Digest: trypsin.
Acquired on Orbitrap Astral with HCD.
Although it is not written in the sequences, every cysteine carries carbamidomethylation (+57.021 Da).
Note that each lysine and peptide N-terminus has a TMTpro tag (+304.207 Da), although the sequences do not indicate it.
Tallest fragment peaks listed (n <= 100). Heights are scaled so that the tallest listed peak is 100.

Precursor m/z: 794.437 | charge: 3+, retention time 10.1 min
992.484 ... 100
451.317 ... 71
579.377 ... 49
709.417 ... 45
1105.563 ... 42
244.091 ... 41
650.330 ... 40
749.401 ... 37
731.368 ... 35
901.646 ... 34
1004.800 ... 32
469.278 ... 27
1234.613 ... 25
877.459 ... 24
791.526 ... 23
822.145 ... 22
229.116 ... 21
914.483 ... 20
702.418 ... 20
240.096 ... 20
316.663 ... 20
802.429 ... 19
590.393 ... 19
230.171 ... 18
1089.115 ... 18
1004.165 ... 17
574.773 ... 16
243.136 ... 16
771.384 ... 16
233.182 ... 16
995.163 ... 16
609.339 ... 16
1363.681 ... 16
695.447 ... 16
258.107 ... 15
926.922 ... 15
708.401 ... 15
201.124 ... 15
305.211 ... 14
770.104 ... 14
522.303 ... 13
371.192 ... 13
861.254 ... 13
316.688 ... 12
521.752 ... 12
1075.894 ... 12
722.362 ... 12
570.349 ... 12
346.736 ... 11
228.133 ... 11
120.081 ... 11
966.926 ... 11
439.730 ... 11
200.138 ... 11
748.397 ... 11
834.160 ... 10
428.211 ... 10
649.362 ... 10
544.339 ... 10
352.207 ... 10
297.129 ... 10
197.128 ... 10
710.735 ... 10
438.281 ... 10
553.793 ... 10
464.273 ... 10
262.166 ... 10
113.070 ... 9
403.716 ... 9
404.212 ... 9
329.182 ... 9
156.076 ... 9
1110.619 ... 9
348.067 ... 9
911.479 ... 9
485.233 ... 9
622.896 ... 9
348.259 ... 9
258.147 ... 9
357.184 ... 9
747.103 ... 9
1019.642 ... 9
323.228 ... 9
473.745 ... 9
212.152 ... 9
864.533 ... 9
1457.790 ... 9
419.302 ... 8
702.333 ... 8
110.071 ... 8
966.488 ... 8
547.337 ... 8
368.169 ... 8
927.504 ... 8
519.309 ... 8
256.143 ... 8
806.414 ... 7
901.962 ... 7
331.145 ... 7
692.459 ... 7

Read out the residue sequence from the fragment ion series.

At charge 3+, a precursor m/z of 794.437 gives a neutral mass of 2380.289 Da.

y series, C-terminal end first, starting from the mass of water plus a proton (19.018):
y1 451.317: +432.299 = K(+304.21)
y2 579.377: +128.060 = Q
y3 692.459: +113.082 = L/I
y4 791.526: +99.067 = V
y6 1019.642: +228.116 = possibly D + L/I, or E + V (order not shown)
Going from the last y ion to the whole peptide (MH+): 1361.65 = a gap that this step does not resolve

The b series is read from the N-terminus and starts from a proton (1.007):
b ion 650.330: +649.323 = a gap that this step does not resolve
b ion 749.401: +99.071 = V
b ion 806.414: +57.013 = G
b ion 877.459: +71.045 = A
b ion 992.484: +115.025 = D
b ion 1105.563: +113.079 = L/I
b ion 1234.613: +129.050 = E

Across the two ladders, b 1234.613 to the complement of y 1019.642: 128.05 = Q

The steps fix {649.323}VGADLEQ{228.116}VLQK, where a mass stands for residues that they leave open. I and L are not distinguished.

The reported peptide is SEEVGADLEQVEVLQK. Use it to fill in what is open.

649.323 Da is [TMTpro]-SEE, whose residues add up to 649.324.
228.116 Da is VE, whose residues add up to 228.111.
Its calculated mass is 2380.298 Da, and the precursor gives 2380.289.

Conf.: confident
Ion assignments:
228.133 → int(VGA)
244.091 → int(GAD)
305.211 → intact tag
346.736 → y3^2+
371.192 → int(LEQ)
451.317 → y1
579.377 → y2
650.330 → b3
692.459 → y3
749.401 → b4
791.526 → y4
806.414 → b5
877.459 → b6
992.484 → b7
1019.642 → y6
1105.563 → b8
1234.613 → b9